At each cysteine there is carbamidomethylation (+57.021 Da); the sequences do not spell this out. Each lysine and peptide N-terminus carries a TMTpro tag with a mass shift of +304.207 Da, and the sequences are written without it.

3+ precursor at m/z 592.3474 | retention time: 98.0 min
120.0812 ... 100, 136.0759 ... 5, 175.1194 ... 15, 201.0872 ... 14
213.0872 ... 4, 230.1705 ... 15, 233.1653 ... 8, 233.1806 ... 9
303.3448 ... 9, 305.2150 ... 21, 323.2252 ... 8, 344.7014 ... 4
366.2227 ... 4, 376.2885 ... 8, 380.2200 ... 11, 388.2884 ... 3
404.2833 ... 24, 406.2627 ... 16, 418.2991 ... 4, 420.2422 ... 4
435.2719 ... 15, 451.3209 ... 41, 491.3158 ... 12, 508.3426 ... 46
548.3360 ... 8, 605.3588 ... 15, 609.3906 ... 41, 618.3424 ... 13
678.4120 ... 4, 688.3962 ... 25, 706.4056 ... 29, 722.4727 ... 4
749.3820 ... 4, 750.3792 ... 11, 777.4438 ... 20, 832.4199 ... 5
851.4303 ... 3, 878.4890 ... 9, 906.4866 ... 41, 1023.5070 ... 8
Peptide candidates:
- VSGGTAEFITGK (99%)
Mods: only the fixed ones | Matched intensity: 74%
Fragment annotation: immonium F at 120.0812 | int(AE) at 201.0872 | whole tag at 305.2150 | a1 at 376.2885 | b1 at 404.2833 | y5 2+ at 435.2719 | y1 at 451.3209 | b2 at 491.3158 | y2 at 508.3426 | b3 at 548.3360 | b4 at 605.3588 | y3 at 609.3906 | a5 at 678.4120 | b5-H2O at 688.3962 | b5 at 706.4056 | y4 at 722.4727 | b6 at 777.4438 | a7 at 878.4890 | b7 at 906.4866

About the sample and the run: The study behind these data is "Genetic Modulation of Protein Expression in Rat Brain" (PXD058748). The biological material was derived from Rattus norvegicus. The sample: material: whole brain. Proteins were cut into peptides with trypsin. Setup: Orbitrap Fusion, HCD.